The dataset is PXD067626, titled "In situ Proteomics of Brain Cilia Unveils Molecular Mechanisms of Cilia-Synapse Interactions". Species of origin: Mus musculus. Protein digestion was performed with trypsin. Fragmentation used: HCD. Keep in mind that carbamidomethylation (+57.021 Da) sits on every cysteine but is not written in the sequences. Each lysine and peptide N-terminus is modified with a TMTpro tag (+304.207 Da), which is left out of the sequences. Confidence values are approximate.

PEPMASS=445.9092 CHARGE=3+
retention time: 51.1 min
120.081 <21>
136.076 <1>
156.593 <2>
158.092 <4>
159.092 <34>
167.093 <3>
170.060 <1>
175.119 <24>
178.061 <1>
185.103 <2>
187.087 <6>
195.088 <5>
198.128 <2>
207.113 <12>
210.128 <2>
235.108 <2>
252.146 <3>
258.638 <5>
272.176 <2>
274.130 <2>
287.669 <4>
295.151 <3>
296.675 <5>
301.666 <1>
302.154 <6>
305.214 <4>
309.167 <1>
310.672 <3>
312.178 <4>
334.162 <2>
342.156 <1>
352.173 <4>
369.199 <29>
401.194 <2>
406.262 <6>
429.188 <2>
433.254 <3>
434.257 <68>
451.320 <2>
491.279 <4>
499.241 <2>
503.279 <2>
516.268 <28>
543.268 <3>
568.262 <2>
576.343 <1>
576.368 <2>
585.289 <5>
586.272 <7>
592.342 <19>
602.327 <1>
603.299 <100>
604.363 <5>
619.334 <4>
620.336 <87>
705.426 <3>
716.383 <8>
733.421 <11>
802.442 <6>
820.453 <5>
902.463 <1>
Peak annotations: 175.12 y1 | 312.18 y2 | 156.59 y2 2+ | 369.20 y3 | 185.10 y3 2+ | 516.27 y4 | 258.64 y4 2+ | 603.30 y5 | 302.15 y5 2+ | 716.38 y6 | 902.46 y7 | 434.26 b1 | 620.34 b2 | 733.42 b3 | 820.45 b4 | 158.09 y1-NH3 | 295.15 y2-NH3 | 352.17 y3-NH3 | 499.24 y4-NH3 | 585.29 y5-H2O | 586.27 y5-NH3 | 602.33 b2-H2O | 802.44 b4-H2O | 406.26 a1 | 592.34 a2 | 705.43 a3 | 167.09 internal GH-CO | 195.09 internal GH | 207.11 internal SF-CO | 235.11 internal SF | 342.16 internal FGH | 429.19 internal SFGH | 120.08 F immonium | 159.09 W immonium | 305.21 cleaved tag
Assignment: EWLSFGHR (confidence 0.95)
PTMs: only the fixed ones
Formula: C56[13C]7H91N15[15N]2O15
Error: +0.1 ppm
Explained intensity: 89%
Measured neutral mass: 1334.706 Da
Order taken from the database: none